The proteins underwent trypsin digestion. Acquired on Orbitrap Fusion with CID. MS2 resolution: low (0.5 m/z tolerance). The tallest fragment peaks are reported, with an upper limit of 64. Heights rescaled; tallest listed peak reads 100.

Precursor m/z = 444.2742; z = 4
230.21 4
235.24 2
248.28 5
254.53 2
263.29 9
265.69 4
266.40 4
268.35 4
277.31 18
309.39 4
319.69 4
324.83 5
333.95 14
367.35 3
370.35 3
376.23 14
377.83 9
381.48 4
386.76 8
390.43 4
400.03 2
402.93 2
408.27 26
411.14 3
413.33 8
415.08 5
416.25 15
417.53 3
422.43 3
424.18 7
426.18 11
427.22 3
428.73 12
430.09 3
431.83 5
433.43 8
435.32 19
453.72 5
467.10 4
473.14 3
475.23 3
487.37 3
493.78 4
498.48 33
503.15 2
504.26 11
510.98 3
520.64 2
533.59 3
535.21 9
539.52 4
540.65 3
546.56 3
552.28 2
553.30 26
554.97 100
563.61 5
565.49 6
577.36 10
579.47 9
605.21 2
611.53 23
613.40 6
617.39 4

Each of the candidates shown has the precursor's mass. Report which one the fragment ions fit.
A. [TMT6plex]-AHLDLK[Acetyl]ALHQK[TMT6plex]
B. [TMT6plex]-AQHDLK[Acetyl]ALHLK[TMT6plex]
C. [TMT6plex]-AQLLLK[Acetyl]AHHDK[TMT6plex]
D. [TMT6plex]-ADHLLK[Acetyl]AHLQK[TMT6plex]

Answer: D
Matched b and y ion counts: 14 for A, 4 for B, 5 for C and 23 for D.

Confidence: confident, 99%
Labelled peaks: 277.31 = b3++, 333.95 = b4++, 376.23 = y1, 377.83 = y4++, 413.33 = y5++, 416.25 = b2, 498.48 = y6++, 504.26 = y2, 535.21 = b3-H2O, 553.30 = b3, 554.97 = y7++, 579.47 = b8++, 611.53 = y8++, 617.39 = y3